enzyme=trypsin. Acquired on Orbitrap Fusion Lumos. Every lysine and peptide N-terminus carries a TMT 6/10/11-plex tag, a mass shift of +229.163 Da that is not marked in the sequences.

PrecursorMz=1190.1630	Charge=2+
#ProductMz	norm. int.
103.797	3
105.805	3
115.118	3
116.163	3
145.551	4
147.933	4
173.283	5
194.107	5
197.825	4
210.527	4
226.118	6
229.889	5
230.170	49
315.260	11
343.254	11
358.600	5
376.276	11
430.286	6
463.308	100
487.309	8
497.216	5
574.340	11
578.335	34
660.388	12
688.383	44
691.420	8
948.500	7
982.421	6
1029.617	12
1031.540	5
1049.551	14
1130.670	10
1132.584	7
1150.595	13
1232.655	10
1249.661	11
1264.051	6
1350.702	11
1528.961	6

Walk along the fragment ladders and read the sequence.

The precursor m/z of 1190.1630 at charge 2+ translates to a neutral mass of 2378.311 Da.

y ladder from the C-terminus, baseline water + proton = 19.018:
y1 376.276: +357.258 = K(+229.16)
y2 463.308: +87.032 = S
y3 578.335: +115.027 = possibly D
y4 691.420: +113.085 = L/I
y(n) 1029.617: +338.197 = a gap, left open
y(n) 1130.670: +101.053 = T
How far from the last y ion to MH+? 1248.65 = a gap, left open

From the N-terminus, the b series, with one proton (1.007) as its origin:
b1 343.254: +342.247 = L/I with the terminal +229.16
b2 430.286: +87.032 = S
b3 487.309: +57.023 = G
b4 574.340: +87.031 = S
b5 688.383: +114.043 = N
b7 948.500: +260.117 = perhaps L/I + M(+15.99), or P + Y (order unknown)
b8 1049.551: +101.051 = T
b9 1150.595: +101.044 = T
b10 1249.661: +99.066 = V
b11 1350.702: +101.041 = T

That gives LSGSN<260.117>TTVT<338.197>L<115.027>SK; these steps do not settle the rest. Leu and Ile weigh the same, so both are written L.

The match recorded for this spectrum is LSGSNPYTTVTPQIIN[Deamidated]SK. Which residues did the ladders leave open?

- PY: calculated 260.116, observed 260.117
- PQI: calculated 338.195, observed 338.197
- N[Deamidated]: calculated 115.027, observed 115.027
The whole peptide comes to 2378.310 Da, against 2378.311 measured.

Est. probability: 99%
Explained peaks: int PQ (226.118), intact tag (230.170), a(1) (315.260), b(1) (343.254), y(1) (376.276), b(2) (430.286), y(2) (463.308), b(3) (487.309), b(4) (574.340), y(3) (578.335), a(5) (660.388), b(5) (688.383), y(4) (691.420), b(7) (948.500), y(7) (1029.617), b(8)-H2O (1031.540), b(8) (1049.551), y(8) (1130.670), b(9)-H2O (1132.584), b(9) (1150.595), b(10) (1249.661), b(11) (1350.702)